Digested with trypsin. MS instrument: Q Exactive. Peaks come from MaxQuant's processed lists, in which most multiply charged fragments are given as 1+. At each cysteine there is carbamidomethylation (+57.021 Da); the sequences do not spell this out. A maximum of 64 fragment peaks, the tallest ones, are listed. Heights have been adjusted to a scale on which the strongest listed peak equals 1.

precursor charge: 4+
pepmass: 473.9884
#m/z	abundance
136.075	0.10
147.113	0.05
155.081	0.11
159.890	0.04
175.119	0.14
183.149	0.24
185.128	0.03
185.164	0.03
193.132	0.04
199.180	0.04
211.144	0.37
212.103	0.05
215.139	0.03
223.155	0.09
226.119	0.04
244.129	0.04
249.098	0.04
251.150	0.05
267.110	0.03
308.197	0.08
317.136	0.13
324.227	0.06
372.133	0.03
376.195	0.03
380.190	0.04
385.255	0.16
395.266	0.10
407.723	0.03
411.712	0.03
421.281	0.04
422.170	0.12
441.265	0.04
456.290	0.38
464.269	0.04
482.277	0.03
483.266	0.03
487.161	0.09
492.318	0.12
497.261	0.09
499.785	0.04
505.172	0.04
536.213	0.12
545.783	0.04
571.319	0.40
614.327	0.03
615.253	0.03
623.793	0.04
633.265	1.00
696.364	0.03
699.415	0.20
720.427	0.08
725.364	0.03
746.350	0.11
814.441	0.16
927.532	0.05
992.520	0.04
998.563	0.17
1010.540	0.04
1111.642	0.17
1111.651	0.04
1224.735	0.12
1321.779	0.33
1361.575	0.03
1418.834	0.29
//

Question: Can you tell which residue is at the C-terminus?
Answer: The residue is lysine (K).

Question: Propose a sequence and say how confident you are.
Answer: GPLEHLYSLHIPNCDK
Conf.: 0.99
Alternatives: none close

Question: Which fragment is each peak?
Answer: 136.075 imm. Y, 147.113 y1+, 155.081 b2+, 244.129 y2-H2O+, 317.136 y5++, 372.133 internal PNC, 380.190 internal LEH, 422.170 y3+, 487.161 internal PNCD, 536.213 y4+, 615.253 y5-H2O+, 623.793 y10++, 633.265 y5+, 746.350 y6+, 992.520 b9-H2O+